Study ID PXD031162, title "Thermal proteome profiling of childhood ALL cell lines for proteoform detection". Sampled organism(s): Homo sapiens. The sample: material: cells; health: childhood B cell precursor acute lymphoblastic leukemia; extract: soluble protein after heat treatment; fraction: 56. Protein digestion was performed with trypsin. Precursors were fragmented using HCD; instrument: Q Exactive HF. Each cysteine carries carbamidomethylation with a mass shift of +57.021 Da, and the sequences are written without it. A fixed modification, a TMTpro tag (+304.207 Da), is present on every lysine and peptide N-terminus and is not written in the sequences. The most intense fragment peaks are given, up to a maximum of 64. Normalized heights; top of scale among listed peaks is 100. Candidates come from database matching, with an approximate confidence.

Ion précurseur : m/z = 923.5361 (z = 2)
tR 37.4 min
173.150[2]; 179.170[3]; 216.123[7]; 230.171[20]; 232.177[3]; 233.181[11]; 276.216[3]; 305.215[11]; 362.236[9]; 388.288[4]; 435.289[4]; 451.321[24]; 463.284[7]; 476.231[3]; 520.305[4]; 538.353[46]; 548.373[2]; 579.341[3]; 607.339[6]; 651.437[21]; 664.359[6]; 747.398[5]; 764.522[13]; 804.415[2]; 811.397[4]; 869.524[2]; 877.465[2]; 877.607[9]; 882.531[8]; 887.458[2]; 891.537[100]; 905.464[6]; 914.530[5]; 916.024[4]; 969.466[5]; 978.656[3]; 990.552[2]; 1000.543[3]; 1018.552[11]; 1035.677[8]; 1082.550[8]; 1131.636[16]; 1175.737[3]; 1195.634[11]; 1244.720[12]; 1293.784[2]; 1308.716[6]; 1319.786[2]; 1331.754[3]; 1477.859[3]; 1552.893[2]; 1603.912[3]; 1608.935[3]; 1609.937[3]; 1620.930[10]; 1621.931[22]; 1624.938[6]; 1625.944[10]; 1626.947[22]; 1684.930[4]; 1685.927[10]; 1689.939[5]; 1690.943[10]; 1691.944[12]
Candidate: GTGSGM[+15.9949]GTLLISK - 50% / GTGSGM[+15.9949]GTLLLSK - 50%
The I/L forms fit the peaks equally well.
Precursor neutral mass: 1845.058 Da
Labelled peaks, taking the likeliest candidate: 451.32 -> y1+; 538.35 -> y2+; 651.44 -> y3+; 764.52 -> y4+; 877.61 -> y5+; 978.66 -> y6+; 1035.68 -> y7+; 362.24 -> b1+; 463.28 -> b2+; 520.31 -> b3+; 607.34 -> b4+; 664.36 -> b5+; 811.40 -> b6+; 969.47 -> b8+; 1082.55 -> b9+; 1195.63 -> b10+; 1308.72 -> b11+; 1175.74 -> y9-CH4SO+; 1319.79 -> y11-CH4SO+; 747.40 -> b6-CH4SO+; 804.42 -> b7-CH4SO+; 905.46 -> b8-CH4SO+; 1018.55 -> b9-CH4SO+; 1131.64 -> b10-CH4SO+; 1244.72 -> b11-CH4SO+; 1331.75 -> b12-CH4SO+; 435.29 -> a2+; 579.34 -> a4+; 891.54 -> parent-CH4SO++; 914.53 -> parent-H2O++; 305.22 -> cleaved tag